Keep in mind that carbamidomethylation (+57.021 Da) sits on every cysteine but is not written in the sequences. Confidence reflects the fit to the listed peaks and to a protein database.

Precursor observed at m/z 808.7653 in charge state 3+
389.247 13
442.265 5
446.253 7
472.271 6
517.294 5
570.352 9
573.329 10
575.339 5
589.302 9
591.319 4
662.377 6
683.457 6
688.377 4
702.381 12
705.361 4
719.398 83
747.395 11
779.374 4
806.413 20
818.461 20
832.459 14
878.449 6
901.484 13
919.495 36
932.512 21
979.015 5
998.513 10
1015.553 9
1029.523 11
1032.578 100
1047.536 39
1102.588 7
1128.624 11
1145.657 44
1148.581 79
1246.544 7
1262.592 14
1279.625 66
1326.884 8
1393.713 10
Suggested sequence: TVDFKNTLLIMTS(+27.99)NVGSSVIEK, probability 90%
Mass error: +5.1 ppm; Matched intensity: 83%; Bond coverage: 14 of 21; Residues the ladder does not order: T1-K5, S18-V19, I20-K22
Interpreted peaks:
389.247 13 y3
442.265 5 internal NTLL
446.253 7 n/a
472.271 6 n/a
517.294 5 n/a
570.352 9 n/a
573.329 10 b10++
575.339 5 y5
589.302 9 n/a
591.319 4 b5
662.377 6 y6
683.457 6 n/a
688.377 4 n/a
702.381 12 y7-NH3
705.361 4 b6
719.398 83 y7
747.395 11 n/a
779.374 4 n/a
806.413 20 b7
818.461 20 y8
832.459 14 n/a
878.449 6 n/a
901.484 13 b8-H2O
919.495 36 b8
932.512 21 y9
979.015 5 n/a
998.513 10 n/a
1015.553 9 b9-NH3
1029.523 11 y10-H2O
1032.578 100 b9
1047.536 39 y10
1102.588 7 n/a
1128.624 11 b10-NH3
1145.657 44 b10
1148.581 79 y11
1246.544 7 n/a
1262.592 14 y12-NH3
1279.625 66 y12
1326.884 8 n/a
1393.713 10 n/a

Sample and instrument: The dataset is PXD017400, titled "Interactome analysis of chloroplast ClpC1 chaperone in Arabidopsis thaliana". In terms of species, the sample is from Arabidopsis thaliana. Experimental condition: material: rosette leaf, StrepTactin affinity eluate. Peptides were produced with trypsin as the protease. Data acquired on Q Exactive.